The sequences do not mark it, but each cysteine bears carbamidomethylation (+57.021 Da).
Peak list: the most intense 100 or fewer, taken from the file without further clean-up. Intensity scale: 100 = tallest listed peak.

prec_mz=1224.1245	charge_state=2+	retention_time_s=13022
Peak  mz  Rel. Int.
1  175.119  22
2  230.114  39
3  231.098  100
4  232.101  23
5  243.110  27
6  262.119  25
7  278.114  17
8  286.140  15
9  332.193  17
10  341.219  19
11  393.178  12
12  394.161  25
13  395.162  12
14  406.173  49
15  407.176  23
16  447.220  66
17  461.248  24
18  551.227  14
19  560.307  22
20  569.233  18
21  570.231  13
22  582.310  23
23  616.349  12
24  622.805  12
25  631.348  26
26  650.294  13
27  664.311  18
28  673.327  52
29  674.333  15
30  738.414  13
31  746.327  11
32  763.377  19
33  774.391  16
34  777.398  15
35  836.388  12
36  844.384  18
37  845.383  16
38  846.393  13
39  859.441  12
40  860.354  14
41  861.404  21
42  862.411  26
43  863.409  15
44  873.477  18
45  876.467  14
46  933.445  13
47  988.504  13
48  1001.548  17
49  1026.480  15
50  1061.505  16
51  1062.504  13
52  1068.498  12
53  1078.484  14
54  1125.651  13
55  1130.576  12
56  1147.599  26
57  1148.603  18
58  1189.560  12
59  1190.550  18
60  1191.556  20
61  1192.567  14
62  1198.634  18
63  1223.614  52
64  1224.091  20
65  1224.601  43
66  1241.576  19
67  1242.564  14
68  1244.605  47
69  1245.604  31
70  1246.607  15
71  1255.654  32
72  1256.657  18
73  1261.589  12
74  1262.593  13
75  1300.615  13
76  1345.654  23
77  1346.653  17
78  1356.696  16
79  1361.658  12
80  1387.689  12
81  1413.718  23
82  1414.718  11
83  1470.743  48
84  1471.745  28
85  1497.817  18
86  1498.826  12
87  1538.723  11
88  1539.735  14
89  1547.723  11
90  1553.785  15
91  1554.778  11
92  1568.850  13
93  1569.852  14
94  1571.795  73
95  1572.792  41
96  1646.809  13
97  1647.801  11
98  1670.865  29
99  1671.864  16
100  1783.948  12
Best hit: LINYCLVTGGTGPLDELAIN(deam)GQK (0.99)
Mods: deamidation on N20
Chemical formula: C107H175N27O36S
Monoisotopic mass: 2446.2414 Da
Precursor mass error: -2.8 ppm
Intensity explained: 31%
Bonds covered: 15 of 22
Annotated peaks:
332.193  y3
447.220  y4
560.307  y5
631.348  y6
873.477  y8
988.504  y9
1198.634  y11
1255.654  y12
1356.696  y13
1413.718  y14
1470.743  y15
1571.795  y16
1670.865  y17
1783.948  y18
341.219  b3
664.311  b5
777.398  b6
876.467  b7
1553.785  y16-H2O
859.441  b7-NH3
286.140  int(IN(deam)G)
551.227  int(INYC)
1256.657  y12 13C
1414.718  y14 13C
1471.745  y15 13C
1554.778  y16-H2O 13C
1572.792  y16 13C
1671.864  y17 13C

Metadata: Sample details: organism: Synechococcus; treatment: cyanophage infection. Proteins were cut into peptides with trypsin. Tandem mass spectra were obtained on Q Exactive by means of HCD fragmentation.